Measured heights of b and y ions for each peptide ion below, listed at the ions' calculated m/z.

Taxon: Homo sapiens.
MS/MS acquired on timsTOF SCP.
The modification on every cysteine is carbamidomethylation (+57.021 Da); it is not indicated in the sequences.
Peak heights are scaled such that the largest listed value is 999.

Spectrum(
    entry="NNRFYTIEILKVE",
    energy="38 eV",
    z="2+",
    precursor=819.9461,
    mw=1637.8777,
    mzs=[375.224, 488.308, 796.374, 1038.500, 1151.584, 1264.668],
    intensities=[531, 999, 420, 595, 420, 531],
    annotation=["y3", "y4", "b6", "b8", "b9", "b10"]
)

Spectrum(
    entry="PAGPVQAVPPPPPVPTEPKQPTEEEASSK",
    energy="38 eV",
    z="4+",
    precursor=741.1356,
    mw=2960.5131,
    mzs=[226.119, 392.214, 422.240, 521.257, 550.298, 621.336, 665.828, 720.404, 779.342, 780.873, 829.399, 914.509, 927.460, 975.986, 977.442, 1024.513, 1121.566],
    intensities=[61, 999, 516, 510, 816, 999, 639, 469, 591, 632, 645, 367, 713, 673, 598, 713, 326],
    annotation=["b3", "y4", "b5", "y5", "b6", "b7", "y12(2+)", "b8", "y7", "y14(2+)", "y15(2+)", "b10", "y17(2+)", "y18(2+)", "y9", "y19(2+)", "y21(2+)"]
)

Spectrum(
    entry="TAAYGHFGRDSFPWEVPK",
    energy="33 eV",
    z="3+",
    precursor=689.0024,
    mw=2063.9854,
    mzs=[244.166, 601.273, 797.365, 801.397, 829.907, 861.887, 911.421, 911.439, 946.958, 982.476, 989.509, 1104.536, 1310.591],
    intensities=[642, 187, 972, 687, 999, 410, 651, 616, 910, 803, 384, 464, 294],
    annotation=["y2", "b6", "b14(2+)", "y13(2+)", "y14(2+)", "b15(2+)", "b16(2+)", "y15(2+)", "y16(2+)", "y17(2+)", "y8", "y9", "b12"]
)

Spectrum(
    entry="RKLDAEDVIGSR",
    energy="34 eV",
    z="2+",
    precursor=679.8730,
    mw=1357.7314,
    mzs=[432.257, 513.314, 531.325, 646.352, 713.394, 828.421, 846.432, 927.489, 961.458, 1074.543, 1184.627],
    intensities=[581, 500, 999, 760, 656, 522, 738, 313, 470, 239, 522],
    annotation=["y4", "b4", "y5", "y6", "b6", "b7", "y8", "b8", "y9", "y10", "b11"]
)

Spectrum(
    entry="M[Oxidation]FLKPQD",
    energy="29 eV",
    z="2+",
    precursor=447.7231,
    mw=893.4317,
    mzs=[295.111, 359.156, 408.195, 487.251, 536.290, 600.335, 747.404, 761.401],
    intensities=[981, 946, 999, 866, 310, 354, 504, 460],
    annotation=["b2", "y3", "b3", "y4", "b4", "y5", "y6", "b6"]
)

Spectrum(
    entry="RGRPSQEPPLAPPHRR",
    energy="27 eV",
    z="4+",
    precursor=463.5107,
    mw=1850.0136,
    mzs=[283.169, 331.696, 341.691, 367.214, 406.212, 423.756, 454.738, 468.279, 472.283, 503.265, 520.809, 559.807, 565.332, 595.325, 643.852, 649.360, 662.385],
    intensities=[287, 546, 631, 403, 569, 441, 999, 318, 368, 558, 356, 438, 391, 441, 380, 267, 290],
    annotation=["y4(2+)", "y5(2+)", "b6(2+)", "y6(2+)", "b7(2+)", "y7(2+)", "b8(2+)", "y3", "y8(2+)", "b9(2+)", "y9(2+)", "b10(2+)", "y4", "b11(2+)", "b12(2+)", "y11(2+)", "y5"]
)